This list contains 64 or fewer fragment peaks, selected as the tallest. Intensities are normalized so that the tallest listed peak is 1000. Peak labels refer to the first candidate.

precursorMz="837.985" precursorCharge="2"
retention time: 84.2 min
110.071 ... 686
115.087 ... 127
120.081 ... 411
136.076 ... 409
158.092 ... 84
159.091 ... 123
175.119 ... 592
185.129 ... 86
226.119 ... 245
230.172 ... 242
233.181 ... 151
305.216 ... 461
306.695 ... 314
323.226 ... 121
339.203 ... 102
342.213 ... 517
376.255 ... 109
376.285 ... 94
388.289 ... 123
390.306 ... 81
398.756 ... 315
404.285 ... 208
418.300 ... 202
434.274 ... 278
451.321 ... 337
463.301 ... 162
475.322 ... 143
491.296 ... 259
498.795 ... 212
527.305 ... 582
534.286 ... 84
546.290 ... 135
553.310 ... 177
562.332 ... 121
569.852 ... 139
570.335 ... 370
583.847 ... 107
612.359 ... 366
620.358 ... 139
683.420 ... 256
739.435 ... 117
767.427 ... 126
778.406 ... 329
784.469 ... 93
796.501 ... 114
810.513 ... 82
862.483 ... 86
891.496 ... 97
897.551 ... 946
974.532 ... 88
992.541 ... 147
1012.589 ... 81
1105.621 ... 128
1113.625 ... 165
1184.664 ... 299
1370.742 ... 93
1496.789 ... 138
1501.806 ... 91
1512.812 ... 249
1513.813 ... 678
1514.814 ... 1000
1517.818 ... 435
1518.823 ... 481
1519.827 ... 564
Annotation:
  175.119 y1+ +R
  570.335 y5+
  683.420 y6+ +L
  342.213 y6++
  784.469 y7+ +T
  897.551 y8+ +L
  1012.589 y9+ +D
  1113.625 y10+ +T
  1184.664 y11+ +A
  491.296 b1+ +(+304.21)-W
  562.332 b2+ +A
  778.406 b4+ +TD
  891.496 b5+ +L
  992.541 b6+ +T
  1105.621 b7+ +L
  158.092 y1-NH3+
  553.310 y5-NH3+
  974.532 b6-H2O+
  463.301 a1+
  339.203 int. LPQ
  159.091 imm W
  305.216 whole tag
Best match: (+304.21)-WATDLTLPQLGR
Confidence in the match: 90%
Modifications: a TMTpro tag on the N-terminus | Calculated mass: 1673.9425 Da | Matched intensity: 34% | Protein: Dedicator of cytokinesis protein 6 (DOCK6, Q96HP0) | Residues: 1272-1283 | Protein's organism: Homo sapiens | Order not fixed by the main ion series: P8-G11

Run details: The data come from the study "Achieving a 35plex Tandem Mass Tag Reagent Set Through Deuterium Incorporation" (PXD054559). Taxonomy: Homo sapiens. Peptides were produced with trypsin as the protease. Dissociation method: HCD.